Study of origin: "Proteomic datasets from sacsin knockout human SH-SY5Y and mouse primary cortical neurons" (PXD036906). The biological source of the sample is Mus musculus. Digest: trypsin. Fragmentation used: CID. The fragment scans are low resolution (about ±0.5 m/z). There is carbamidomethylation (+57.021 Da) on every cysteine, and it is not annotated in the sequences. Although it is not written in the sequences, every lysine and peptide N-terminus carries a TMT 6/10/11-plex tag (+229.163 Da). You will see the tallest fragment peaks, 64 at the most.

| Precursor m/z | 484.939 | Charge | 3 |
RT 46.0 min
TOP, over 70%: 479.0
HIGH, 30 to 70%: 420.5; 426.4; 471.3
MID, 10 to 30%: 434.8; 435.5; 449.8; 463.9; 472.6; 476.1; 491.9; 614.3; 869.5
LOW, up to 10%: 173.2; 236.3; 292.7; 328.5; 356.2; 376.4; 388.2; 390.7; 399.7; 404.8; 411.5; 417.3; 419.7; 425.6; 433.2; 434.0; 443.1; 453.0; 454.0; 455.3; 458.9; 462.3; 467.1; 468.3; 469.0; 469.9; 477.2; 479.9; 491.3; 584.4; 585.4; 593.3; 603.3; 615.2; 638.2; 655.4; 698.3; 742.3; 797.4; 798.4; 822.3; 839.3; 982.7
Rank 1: ASPEPSALPAQR (secure, 99%)
Modified residues: only the fixed ones | Chemical formula: C60[13C]4H106N17[15N]O20 | Theoretical neutral mass: 1451.7935 Da | Bonds covered: 4 of 11 | Organism: Mus musculus | Precursor neutral mass: 1451.795 Da
Identified fragments:
m/z 236.3: y4²⁺
m/z 399.7: b6²⁺
m/z 411.5: y8-H2O²⁺
m/z 420.5: y8²⁺
m/z 426.4: b7-H2O²⁺
m/z 435.5: b7²⁺
m/z 471.3: y4
m/z 476.1: y9-H2O²⁺
m/z 479.0: precursor-H2O³⁺
m/z 491.9: b8²⁺
m/z 584.4: y5
m/z 585.4: y5 isotope
m/z 614.3: b4
m/z 615.2: b4 isotope
m/z 655.4: y6
m/z 869.5: b7
m/z 982.7: b8